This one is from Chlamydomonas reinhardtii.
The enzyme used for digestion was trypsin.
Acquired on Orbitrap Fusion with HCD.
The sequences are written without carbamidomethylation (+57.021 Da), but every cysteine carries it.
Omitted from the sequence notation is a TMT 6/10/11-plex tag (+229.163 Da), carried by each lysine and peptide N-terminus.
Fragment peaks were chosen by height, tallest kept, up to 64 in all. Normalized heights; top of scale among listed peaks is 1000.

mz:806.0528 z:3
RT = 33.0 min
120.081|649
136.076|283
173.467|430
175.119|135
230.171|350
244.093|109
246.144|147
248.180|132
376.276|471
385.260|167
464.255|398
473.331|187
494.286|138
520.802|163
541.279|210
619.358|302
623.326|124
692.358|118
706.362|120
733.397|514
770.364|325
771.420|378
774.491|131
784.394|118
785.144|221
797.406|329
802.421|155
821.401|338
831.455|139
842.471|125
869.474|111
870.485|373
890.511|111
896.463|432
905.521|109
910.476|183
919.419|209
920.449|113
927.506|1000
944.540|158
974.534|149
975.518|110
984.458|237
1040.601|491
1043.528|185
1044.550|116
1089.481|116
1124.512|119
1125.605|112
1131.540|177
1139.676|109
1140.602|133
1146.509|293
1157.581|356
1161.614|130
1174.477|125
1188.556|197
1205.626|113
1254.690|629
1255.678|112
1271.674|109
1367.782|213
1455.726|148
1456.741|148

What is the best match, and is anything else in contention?
TYEM[Oxidation]FGDGLNFYNYAPIR (0.99)

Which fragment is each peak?
* 120.081 = immonium F
* 733.397 = y6
* 896.463 = y7
* 1157.581 = y9
* 230.171 = tag ion
* 770.364 = b4
* 619.358 = y5
* 1146.509 = b8
* 136.076 = immonium Y
* 1043.528 = y8
* 385.260 = y3
* 494.286 = b2
* 175.119 = y1
* 623.326 = b3
* 706.362 = b4-CH4SO
* 1089.481 = b7

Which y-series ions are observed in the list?
y1, y3, y5, y6, y7, y8 and y9.